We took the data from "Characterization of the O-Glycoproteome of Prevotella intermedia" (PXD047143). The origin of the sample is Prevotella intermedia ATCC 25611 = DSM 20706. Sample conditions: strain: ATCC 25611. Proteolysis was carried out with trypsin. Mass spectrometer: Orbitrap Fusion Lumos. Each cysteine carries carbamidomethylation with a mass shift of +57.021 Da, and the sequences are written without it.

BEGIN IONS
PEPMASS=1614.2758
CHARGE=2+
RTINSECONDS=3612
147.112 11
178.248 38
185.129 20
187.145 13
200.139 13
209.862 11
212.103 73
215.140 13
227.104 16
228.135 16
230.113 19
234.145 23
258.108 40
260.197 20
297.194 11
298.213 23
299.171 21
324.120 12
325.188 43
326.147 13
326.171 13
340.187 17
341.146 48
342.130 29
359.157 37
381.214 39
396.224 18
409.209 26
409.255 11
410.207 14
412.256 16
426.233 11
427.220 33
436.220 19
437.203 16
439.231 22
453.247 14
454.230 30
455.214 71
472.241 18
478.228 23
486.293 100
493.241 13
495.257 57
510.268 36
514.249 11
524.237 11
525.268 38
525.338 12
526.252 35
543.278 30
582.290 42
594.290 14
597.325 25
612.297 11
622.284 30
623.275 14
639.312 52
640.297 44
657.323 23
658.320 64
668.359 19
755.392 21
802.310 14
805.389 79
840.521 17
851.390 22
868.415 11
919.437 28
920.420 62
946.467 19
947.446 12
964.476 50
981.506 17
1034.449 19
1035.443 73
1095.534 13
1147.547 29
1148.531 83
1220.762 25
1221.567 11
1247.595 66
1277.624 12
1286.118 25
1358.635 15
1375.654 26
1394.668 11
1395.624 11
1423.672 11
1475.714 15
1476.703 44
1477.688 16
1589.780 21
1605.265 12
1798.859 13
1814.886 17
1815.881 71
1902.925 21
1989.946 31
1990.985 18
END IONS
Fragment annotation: 147.112: y1 +K; 234.145: y2 +S; 381.214: y3 +F; 495.257: y4 +N; 658.320: y5 +Y; 805.389: y6 +F; 920.420: y7 +N[+0.9840]; 1035.443: y8 +D; 1148.531: y9 +I; 1247.595: y10 +V; 1375.654: y11 +Q; 1476.703: y12 +T; 1589.780: y13 +L; 1815.881: y15 +PE; 1902.925: y16 +S; 1989.946: y17 +S; 1286.118: y23^2; 258.108: b2 +QE; 359.157: b3 +T; 472.241: b4 +I; 543.278: b5 +A; 657.323: b6 +N; 868.415: b8 +PN; 981.506: b9 +I; 478.228: y4-NH3; 1358.635: y11-NH3; 1798.859: y15-NH3; 341.146: b3-H2O; 342.130: b3-NH3; 454.230: b4-H2O; 455.214: b4-NH3; 525.268: b5-H2O; 526.252: b5-NH3; 639.312: b6-H2O; 640.297: b6-NH3; 851.390: b8-NH3; 964.476: b9-NH3; 1221.567: b12-NH3; 1394.668: b14-H2O; 230.113: a2; 1605.265: p-H2O^2; 185.129: internal-IA; 187.145: internal-TI-CO; 200.139: internal-NI-CO; 212.103: internal-NP; 215.140: internal-TI; 227.104: internal-PE; 228.135: internal-NI; 299.171: internal-IAN; 325.188: internal-PNI; 326.147: internal-NPN; 340.187: internal-PEL; 396.224: internal-IANP; 427.220: internal-SPEL; 439.231: internal-NPNI; 453.247: internal-PNIAG; 582.290: internal-PNIAGE; 668.359: internal-PELTQV
Best match: QETIANPNIAGESSPELTQVIDN[+0.9840]FYNFSK
Confidence in the match: 0.98
Alternative assignments: none close
Monoisotopic mass: 3226.5306 Da
Mass error: +2.0 ppm
Share of listed intensity explained: 70%
Bond coverage: 23 of 28
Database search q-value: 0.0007